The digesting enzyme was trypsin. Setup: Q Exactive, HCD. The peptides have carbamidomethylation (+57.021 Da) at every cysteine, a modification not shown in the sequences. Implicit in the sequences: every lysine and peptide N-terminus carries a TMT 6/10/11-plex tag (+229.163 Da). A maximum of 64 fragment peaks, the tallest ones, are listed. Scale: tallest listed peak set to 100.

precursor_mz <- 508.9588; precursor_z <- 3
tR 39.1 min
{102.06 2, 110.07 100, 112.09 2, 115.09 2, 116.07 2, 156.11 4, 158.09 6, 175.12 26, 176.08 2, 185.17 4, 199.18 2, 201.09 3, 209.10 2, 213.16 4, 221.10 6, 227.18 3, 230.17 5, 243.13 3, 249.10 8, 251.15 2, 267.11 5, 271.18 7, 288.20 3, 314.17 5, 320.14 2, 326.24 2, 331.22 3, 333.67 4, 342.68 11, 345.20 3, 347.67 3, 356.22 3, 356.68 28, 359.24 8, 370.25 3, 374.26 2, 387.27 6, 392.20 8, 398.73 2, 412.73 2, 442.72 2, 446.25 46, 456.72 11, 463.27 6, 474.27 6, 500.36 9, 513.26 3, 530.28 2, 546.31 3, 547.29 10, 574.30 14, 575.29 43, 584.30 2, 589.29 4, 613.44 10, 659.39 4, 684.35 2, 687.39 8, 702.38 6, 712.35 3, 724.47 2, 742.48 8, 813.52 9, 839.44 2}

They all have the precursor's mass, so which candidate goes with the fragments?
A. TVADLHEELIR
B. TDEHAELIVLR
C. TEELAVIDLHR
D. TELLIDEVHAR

TDEHAELIVLR, option B.

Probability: 99%
Peak labels: y1 = 175.12 | y2 = 288.20 | y3 = 387.27 | y4 = 500.36 | y5 = 613.44 | y6 = 742.48 | y7 = 813.52 | b1 = 331.22 | b2 = 446.25 | b3 = 575.29 | b4 = 712.35 | b4++ = 356.68 | b5++ = 392.20 | b6++ = 456.72 | b7++ = 513.26 | y1-NH3 = 158.09 | y2-NH3 = 271.18 | y3-NH3 = 370.25 | y6-H2O = 724.47 | b4-H2O++ = 347.67 | a3 = 547.29 | a4 = 684.35 | int. IV-CO = 185.17 | int. LI-CO = 199.18 | int. AE = 201.09 | int. HA = 209.10 | int. IV = 213.16 | int. LI = 227.18 | int. EL = 243.13 | int. EH-H2O = 249.10 | int. EH = 267.11 | int. AEL = 314.17 | int. LIV = 326.24 | int. ELI = 356.22 | Imm-E = 102.06 | Imm-H = 110.07 | Imm-R-NH3 = 112.09 | tag ion = 230.17
Looks chimeric with: DTQLHLDDALR, charge 3, m/z 509.28; its peaks: y3 = 359.24 | y4 = 474.27 | b3 = 574.30 | y5 = 589.29 | b4 = 687.39 | y6 = 702.38 | y7 = 839.44